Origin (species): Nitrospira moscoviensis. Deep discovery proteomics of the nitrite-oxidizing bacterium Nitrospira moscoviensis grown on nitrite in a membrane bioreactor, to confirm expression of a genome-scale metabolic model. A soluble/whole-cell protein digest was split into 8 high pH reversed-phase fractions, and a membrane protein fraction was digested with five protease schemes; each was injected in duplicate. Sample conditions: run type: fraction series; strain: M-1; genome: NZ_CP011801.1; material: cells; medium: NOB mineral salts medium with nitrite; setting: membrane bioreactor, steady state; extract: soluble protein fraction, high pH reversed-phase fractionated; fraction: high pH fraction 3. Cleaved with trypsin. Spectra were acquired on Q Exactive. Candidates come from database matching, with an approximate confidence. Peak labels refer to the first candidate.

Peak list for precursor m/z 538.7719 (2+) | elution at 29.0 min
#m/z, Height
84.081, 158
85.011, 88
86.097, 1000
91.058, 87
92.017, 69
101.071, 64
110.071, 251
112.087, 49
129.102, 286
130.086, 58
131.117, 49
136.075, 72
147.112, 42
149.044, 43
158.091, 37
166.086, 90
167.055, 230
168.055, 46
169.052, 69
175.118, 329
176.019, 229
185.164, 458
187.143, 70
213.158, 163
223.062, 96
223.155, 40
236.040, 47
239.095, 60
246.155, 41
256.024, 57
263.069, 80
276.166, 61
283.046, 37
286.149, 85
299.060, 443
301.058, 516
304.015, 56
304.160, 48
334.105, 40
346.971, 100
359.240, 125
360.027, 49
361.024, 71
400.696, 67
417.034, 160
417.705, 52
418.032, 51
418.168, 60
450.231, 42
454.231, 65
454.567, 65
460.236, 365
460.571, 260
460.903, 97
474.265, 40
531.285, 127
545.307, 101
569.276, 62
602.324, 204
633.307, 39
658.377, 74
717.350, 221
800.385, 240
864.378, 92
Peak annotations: 175.118 y1+, 246.155 y2+, 359.240 y3+, 474.265 y4+, 531.285 y5+, 602.324 y6+, 717.350 y7+, 864.378 y8+, 213.158 b2+, 158.091 y1-NH3+, 800.385 y8-CH4SO+, 185.164 a2+, 334.105 internal-M[Oxidation]DA, 86.097 immonium L/I, 112.087 immonium R-NH3
Best candidate: LVM[Oxidation]DAGDIAR
Certainty: 99%
Mods: oxidation on M3
Calculated monoisotopic mass: 1075.5332 Da
Intensity explained: 37%
Bond coverage: 8 of 9
Protein: Bifunctional protein PyrR (pyrR, A0A0K2GFJ4)
Position in protein: 14-23
Observed mass: 1075.529 Da